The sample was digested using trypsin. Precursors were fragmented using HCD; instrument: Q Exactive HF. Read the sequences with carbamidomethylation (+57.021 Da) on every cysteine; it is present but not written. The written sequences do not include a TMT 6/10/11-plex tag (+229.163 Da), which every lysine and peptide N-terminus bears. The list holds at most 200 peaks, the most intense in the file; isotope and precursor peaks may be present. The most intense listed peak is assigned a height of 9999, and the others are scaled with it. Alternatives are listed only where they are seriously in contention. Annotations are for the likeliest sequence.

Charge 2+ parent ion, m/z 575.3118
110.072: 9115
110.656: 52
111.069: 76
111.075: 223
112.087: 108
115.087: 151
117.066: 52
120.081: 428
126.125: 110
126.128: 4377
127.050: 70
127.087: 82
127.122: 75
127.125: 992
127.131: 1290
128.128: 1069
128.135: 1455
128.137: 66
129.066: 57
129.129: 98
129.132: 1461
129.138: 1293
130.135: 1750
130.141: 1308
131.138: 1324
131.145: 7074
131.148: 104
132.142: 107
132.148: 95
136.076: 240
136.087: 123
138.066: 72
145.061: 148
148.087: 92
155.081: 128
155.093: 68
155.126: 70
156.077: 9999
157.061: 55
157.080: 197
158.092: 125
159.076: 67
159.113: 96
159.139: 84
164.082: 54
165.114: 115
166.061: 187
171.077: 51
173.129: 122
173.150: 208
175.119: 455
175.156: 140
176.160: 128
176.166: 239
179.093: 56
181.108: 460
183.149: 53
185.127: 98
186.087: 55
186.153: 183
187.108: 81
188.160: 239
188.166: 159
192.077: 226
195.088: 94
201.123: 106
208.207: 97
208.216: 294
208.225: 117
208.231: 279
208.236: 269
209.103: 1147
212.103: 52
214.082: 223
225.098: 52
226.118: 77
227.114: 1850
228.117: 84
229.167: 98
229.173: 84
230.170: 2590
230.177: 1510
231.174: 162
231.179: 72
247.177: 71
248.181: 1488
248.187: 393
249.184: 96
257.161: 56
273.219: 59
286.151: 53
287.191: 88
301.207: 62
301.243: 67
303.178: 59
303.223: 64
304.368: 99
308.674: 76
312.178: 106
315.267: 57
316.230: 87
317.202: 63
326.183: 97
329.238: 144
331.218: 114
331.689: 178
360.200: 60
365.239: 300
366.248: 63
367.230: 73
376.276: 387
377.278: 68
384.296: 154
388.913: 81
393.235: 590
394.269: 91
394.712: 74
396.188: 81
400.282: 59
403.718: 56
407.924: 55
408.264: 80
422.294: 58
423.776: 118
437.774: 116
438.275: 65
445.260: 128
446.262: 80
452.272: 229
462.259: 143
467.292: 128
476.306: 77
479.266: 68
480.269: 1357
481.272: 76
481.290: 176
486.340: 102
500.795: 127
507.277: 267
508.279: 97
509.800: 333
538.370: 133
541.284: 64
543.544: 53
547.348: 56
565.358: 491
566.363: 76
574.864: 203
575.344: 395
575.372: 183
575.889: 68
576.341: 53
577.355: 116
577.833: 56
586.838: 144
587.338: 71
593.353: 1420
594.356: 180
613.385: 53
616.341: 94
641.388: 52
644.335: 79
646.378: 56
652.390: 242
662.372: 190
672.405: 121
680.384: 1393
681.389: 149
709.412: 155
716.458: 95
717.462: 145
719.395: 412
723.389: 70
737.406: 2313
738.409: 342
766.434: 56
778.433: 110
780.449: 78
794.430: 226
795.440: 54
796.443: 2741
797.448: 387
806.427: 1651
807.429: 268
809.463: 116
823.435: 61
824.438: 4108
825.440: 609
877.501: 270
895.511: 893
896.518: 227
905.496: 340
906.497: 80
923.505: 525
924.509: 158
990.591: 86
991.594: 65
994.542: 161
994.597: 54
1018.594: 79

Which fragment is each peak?
* 156.077 = y_1
* 110.072 = immonium H
* 131.145 = reporter ion
* 126.128 = reporter ion
* 824.438 = b_6
* 796.443 = a_6
* 230.170 = tag ion
* 737.406 = b_5
* 227.114 = y_2
* 130.135 = reporter ion
* 806.427 = b_6-H2O
* 129.132 = reporter ion
* 128.135 = reporter ion
* 593.353 = b_3
* 680.384 = b_4
* 480.269 = b_2
* 131.138 = reporter ion
* 130.141 = reporter ion
* 129.138 = reporter ion
* 127.131 = reporter ion
* 209.103 = y_2-H2O
* 128.128 = reporter ion
* 127.125 = reporter ion
* 895.511 = a_7
* 825.440 = b_6 M+1
* 393.235 = b_1
* 923.505 = b_7
* 565.358 = a_3
* 719.395 = b_5-H2O
* 797.448 = a_6 M+1
* 738.409 = b_5 M+1
* 905.496 = b_7-H2O
* 365.239 = a_1
* 807.429 = b_6-H2O M+1
* 652.390 = a_4
* 136.076 = immonium Y
* 452.272 = a_2
* 896.518 = a_7 M+1
* 111.075 = immonium H M+1
* 157.080 = y_1 M+1
* 662.372 = b_4-H2O
* 594.356 = b_3 M+1
* 231.174 = tag ion M+1
* 994.542 = b_8
* 924.509 = b_7 M+1
* 709.412 = a_5
* 681.389 = b_4 M+1
* 145.061 = int. SG
* 462.259 = b_2-H2O
* 173.129 = int. SL-CO
* 126.125 = reporter ion
* 132.142 = reporter ion M+1
* 201.123 = int. SL
* 131.148 = reporter ion
* 129.129 = reporter ion
* 326.183 = y_3
* 159.113 = int. SV-CO
* 132.148 = reporter ion M+1
* 228.117 = y_2 M+1
* 187.108 = int. SV
* 906.497 = b_7-H2O M+1
* 481.272 = b_2 M+1
* 566.363 = a_3 M+1
* 127.122 = reporter ion
* 138.066 = y_1-H2O
* 127.050 = int. SG-H2O
* 128.137 = reporter ion
* 117.066 = int. SG-CO

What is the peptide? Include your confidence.
YSLSGSVAH
Match confidence: 99%
Could also be: n/a

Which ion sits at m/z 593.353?
The ion b_3 gives the peak at m/z 593.353; it corresponds to the first 3 residues (YSL), charge 1+.

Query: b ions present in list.
b1, b2, b3, b4, b5, b6, b7 and b8.